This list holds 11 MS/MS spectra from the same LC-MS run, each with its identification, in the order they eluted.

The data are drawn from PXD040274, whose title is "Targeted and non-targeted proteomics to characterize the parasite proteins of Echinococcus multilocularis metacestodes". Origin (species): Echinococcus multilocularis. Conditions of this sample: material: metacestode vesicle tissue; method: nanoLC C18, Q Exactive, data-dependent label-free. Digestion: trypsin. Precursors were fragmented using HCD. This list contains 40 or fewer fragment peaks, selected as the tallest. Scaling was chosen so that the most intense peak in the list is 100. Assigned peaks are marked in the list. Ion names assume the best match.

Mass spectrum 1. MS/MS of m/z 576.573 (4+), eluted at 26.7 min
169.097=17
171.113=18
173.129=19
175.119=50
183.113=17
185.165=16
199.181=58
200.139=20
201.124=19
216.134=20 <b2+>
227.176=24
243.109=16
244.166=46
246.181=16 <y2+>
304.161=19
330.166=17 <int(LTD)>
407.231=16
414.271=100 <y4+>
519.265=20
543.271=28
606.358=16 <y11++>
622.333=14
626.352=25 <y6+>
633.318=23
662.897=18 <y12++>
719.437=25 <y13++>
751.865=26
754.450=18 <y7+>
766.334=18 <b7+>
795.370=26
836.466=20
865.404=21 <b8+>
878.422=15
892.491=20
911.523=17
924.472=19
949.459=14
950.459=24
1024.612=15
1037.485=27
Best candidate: SKYGQDSVILTDIKKPDPAVK with an M+1 precursor
Confidence: 90%
Elemental formula: C103H172N26O33 | Calculated mass: 2301.2580 Da | Source protein: L-threonine 3-dehydrogenase, mitochondrial (EmuJ_000511900, A0A068Y017) | Measured neutral mass: 2302.263 Da (M+1 peak)

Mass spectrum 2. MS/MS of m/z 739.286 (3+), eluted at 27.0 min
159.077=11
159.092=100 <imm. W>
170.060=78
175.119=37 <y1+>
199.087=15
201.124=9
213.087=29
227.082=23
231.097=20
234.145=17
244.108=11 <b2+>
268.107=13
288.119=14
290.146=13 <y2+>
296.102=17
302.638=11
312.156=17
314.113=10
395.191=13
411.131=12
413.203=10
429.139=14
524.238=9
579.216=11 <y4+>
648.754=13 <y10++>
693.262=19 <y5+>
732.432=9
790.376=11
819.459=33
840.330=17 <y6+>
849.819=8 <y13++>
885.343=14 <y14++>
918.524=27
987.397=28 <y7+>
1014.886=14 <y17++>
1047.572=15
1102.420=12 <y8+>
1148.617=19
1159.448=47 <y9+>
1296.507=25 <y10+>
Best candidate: WGSDANC[Carbamidomethyl]QHGDFFNC[Carbamidomethyl]EDR with an M+1 precursor
Confidence: 99%
Elemental formula: C91H123N29O33S2 | Calculated mass: 2213.8280 Da | Source protein: alpha-L-fucosidase (A0A068Y6A2) | Measured neutral mass: 2214.836 Da (M+1 peak)

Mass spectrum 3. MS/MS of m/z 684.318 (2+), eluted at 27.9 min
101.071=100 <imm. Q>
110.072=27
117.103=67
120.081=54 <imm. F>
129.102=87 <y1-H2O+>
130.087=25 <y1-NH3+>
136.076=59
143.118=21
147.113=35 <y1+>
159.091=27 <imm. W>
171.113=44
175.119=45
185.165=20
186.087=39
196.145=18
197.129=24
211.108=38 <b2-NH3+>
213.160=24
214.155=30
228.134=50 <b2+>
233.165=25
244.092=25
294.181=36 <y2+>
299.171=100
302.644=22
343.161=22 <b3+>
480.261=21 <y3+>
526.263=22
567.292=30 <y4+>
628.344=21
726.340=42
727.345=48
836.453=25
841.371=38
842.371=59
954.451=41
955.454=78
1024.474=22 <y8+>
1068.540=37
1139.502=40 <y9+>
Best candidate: VQDAQEESWFK with an M+1 precursor
Confidence: 99%
Elemental formula: C61H87N15O21 | Calculated mass: 1365.6201 Da | Source protein: Rab11 family interacting protein 4A (A0A068Y9A2) | Measured neutral mass: 1366.621 Da (M+1 peak)

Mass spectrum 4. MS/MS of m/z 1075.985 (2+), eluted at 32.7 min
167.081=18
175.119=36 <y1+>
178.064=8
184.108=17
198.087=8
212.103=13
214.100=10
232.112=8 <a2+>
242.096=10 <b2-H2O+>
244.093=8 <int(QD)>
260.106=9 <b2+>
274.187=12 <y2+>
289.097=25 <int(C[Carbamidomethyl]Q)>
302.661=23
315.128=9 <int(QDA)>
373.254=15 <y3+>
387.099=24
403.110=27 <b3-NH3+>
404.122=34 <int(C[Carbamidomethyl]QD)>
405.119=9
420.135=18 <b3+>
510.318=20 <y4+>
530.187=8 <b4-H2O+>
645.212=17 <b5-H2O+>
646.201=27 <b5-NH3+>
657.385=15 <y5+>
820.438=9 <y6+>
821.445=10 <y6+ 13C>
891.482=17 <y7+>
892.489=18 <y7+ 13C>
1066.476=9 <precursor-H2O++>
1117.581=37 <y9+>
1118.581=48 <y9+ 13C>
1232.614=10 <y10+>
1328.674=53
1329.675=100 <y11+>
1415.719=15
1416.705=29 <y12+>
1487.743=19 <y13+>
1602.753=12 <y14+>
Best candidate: QMC[Carbamidomethyl]QDASPN[Deamidated]PEAYFHVVR with an M+1 precursor
Confidence: 85%
Other candidates: QMC[Carbamidomethyl]QDASPNPEAYFHVVR with an M+2 precursor, 5%
Deamidation and a 13C precursor both add about 1 Da.
Elemental formula: C92H136N26O30S2 | Calculated mass: 2148.9357 Da | Source protein: 3 oxoacyl acyl carrier protein reductase (EmuJ_000792800, A0A068YAR5) | Measured neutral mass: 2149.955 Da (M+1 peak)

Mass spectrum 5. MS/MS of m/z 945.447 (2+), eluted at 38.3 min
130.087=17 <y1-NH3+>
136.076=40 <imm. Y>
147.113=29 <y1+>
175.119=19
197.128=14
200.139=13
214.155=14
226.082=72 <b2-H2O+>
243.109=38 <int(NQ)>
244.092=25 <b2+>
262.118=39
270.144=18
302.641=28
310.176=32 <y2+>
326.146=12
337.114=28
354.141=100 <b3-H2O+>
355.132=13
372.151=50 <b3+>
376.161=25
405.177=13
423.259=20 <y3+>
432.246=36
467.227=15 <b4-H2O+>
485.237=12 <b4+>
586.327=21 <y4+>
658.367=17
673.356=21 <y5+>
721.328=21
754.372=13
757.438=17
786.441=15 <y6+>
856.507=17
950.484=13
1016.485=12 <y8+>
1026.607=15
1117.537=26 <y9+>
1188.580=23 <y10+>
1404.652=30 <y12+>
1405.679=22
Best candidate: ENQLSEATDDLSYLYK with an M+1 precursor
Confidence: 99%
Elemental formula: C82H125N19O32 | Calculated mass: 1887.8738 Da | Source protein: Eukaryotic translation initiation factor 3 (EmuJ_000068700, A0A087VXK7) | Measured neutral mass: 1888.879 Da (M+1 peak)

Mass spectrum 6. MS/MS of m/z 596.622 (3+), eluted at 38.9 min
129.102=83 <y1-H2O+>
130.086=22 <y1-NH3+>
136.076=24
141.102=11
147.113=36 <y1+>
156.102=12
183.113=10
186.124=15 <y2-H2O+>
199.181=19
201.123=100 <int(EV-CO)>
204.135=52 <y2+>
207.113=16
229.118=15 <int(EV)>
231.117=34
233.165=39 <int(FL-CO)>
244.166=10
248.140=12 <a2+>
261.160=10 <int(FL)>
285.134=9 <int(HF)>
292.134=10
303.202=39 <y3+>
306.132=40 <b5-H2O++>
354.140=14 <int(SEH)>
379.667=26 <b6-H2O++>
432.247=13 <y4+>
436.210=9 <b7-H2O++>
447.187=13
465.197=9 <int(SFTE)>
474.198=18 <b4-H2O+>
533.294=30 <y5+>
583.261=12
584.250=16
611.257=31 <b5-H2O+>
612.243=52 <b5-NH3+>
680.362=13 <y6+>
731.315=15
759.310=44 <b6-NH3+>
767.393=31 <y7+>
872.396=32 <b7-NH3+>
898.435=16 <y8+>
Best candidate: QFSEHFLMSFTEVGK with an M+1 precursor
Confidence: 99%
Elemental formula: C82H119N19O24S | Calculated mass: 1785.8396 Da | Source protein: ATP synthase subunit gamma, mitochondrial (EmuJ_000115600, A0A087VYT8) | Measured neutral mass: 1786.844 Da (M+1 peak)

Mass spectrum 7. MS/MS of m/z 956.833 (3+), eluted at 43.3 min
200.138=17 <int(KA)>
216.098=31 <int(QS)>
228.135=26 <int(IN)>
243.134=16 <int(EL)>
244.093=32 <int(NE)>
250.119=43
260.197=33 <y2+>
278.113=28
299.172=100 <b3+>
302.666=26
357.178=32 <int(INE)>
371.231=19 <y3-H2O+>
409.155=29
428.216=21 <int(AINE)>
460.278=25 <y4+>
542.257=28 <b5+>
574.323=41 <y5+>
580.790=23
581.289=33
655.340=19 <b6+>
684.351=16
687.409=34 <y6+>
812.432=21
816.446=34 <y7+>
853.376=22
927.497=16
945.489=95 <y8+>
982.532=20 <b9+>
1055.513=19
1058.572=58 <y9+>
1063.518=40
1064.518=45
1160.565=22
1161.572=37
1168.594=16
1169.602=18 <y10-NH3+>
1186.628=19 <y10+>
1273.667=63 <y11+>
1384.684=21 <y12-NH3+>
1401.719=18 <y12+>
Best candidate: NAINELKAQQENLQSQIEELNAEIK with an M+1 precursor
Confidence: 98%
Elemental formula: C121H203N35O45 | Calculated mass: 2866.4672 Da | Source protein: Tropomyosin (EmuJ_000787700, A0A068Y6X9) | Measured neutral mass: 2867.477 Da (M+1 peak)

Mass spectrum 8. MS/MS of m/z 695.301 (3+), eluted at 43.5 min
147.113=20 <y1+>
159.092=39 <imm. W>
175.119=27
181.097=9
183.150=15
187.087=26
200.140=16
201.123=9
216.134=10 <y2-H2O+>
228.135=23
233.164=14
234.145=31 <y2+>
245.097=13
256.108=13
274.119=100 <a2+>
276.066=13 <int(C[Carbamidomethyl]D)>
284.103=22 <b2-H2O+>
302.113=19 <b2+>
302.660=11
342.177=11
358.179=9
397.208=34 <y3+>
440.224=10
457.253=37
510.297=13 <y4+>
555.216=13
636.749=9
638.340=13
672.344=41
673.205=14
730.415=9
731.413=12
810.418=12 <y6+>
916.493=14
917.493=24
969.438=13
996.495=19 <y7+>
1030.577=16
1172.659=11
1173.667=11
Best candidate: DWC[Carbamidomethyl]DMEHIWHYIYSK with an M+1 precursor
Confidence: 99%
Elemental formula: C96H127N23O26S2 | Calculated mass: 2081.8764 Da | Source protein: Beta centractin (EmuJ_000994000, A0A068YIV9) | Measured neutral mass: 2082.881 Da (M+1 peak)

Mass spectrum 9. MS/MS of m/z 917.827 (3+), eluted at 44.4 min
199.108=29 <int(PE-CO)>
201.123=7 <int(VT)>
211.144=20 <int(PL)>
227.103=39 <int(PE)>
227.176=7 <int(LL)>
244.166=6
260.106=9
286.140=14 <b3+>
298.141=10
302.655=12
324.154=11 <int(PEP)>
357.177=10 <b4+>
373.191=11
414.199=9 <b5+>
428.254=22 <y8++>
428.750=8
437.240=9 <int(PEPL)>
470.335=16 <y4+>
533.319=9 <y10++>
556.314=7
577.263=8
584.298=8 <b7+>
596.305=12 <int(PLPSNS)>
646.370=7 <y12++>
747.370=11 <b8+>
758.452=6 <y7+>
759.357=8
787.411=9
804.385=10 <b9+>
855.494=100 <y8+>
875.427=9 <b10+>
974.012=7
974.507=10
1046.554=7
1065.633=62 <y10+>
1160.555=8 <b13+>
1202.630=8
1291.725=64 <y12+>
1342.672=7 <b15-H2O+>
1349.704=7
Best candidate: GVEAGGLYGAGLDVTVPEPLPSNSPLLK with an M+1 precursor
Confidence: 90%
Elemental formula: C124H200N30O40 | Calculated mass: 2749.4538 Da | Source protein: Glyoxylate reductase/hydroxypyruvate reductase (EmuJ_000332000, A0A068XTE4) | Measured neutral mass: 2750.459 Da (M+1 peak)

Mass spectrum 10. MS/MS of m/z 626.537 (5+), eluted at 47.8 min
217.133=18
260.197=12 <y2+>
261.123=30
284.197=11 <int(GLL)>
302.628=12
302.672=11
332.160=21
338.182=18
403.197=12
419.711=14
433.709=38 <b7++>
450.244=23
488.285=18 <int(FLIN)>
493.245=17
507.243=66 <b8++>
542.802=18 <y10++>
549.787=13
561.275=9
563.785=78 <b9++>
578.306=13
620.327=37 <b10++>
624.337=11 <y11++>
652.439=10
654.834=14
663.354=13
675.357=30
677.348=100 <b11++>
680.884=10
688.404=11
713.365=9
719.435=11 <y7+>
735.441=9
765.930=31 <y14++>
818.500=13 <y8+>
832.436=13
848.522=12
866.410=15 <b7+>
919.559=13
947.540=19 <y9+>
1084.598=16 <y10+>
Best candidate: ISRNEEHFLINPFGLLYHEVTASSLIK with an M+1 precursor
Confidence: 99%
Elemental formula: C144H223N37O41 | Calculated mass: 3126.6502 Da | Source protein: Adducin related protein (EmuJ_000830600, A0A068YEQ8) | Measured neutral mass: 3127.649 Da (M+1 peak)

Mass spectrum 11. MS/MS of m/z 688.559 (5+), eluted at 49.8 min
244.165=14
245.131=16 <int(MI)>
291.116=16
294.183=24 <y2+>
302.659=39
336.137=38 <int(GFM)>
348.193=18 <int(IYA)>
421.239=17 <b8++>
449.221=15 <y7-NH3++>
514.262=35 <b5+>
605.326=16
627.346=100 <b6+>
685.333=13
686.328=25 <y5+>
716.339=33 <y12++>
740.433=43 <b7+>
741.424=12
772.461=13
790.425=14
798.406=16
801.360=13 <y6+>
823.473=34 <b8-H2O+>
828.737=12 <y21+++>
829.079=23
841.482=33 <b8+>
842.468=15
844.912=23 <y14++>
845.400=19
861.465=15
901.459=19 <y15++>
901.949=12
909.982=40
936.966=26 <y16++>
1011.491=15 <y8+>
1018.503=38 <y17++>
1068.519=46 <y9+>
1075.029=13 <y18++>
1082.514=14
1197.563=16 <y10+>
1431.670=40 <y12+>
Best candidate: KQGAELLTIGFMIYALKEPHEGPLDMNFFK with an M+1 precursor
Confidence: 99%
Elemental formula: C160H245N37O43S2 | Calculated mass: 3436.7563 Da | Source protein: Calpain A (EmuJ_000911200, A0A068Y9K5) | Measured neutral mass: 3437.759 Da (M+1 peak)